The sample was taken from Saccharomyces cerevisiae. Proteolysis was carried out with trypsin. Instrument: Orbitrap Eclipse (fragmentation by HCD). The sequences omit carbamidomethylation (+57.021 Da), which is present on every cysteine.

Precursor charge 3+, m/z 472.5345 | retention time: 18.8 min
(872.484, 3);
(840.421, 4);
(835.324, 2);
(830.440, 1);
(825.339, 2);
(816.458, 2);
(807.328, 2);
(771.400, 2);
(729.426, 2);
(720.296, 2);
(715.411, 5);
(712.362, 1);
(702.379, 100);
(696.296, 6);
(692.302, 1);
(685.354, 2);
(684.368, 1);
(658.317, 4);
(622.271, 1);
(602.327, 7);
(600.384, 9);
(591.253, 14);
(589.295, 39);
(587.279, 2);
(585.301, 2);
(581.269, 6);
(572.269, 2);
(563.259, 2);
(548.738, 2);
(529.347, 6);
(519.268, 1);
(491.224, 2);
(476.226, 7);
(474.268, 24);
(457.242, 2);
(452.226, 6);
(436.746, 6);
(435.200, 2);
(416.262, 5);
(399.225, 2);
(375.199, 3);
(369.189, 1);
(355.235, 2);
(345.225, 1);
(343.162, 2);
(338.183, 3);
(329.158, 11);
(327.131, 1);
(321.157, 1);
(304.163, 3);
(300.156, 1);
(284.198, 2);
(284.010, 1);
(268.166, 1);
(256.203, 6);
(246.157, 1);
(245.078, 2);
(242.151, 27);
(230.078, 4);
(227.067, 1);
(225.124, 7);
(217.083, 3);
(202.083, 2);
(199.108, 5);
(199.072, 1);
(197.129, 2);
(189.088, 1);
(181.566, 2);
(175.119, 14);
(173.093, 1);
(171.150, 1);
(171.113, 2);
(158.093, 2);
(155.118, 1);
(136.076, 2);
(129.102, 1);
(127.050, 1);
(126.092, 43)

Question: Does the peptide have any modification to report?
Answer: No, there is none to report.

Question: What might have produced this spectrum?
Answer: RGDFDEDENYR
Estimated probability: 99%

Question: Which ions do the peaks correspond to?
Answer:
imm(Y): 136.08
y1-NH3+: 158.09
y1+: 175.12
y2-NH3+: 321.16
b3+: 329.16
y2+: 338.18
y3-NH3+: 435.20
y3+: 452.23
b4+: 476.23
y4-H2O+: 563.26
y4+: 581.27
b5+: 591.25
a6+: 692.30
y5+: 696.30
b6+: 720.30
y6-H2O+: 807.33
y6+: 825.34
b7+: 835.32

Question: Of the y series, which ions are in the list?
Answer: y1, y2, y3, y4, y5 and y6.

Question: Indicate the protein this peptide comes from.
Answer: Nuclear cap-binding protein complex subunit 1 (STO1, P34160), residues 7 to 17.

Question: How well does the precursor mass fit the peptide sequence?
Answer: Taking 472.5323 as the calculated m/z, the error equals +4.8 ppm.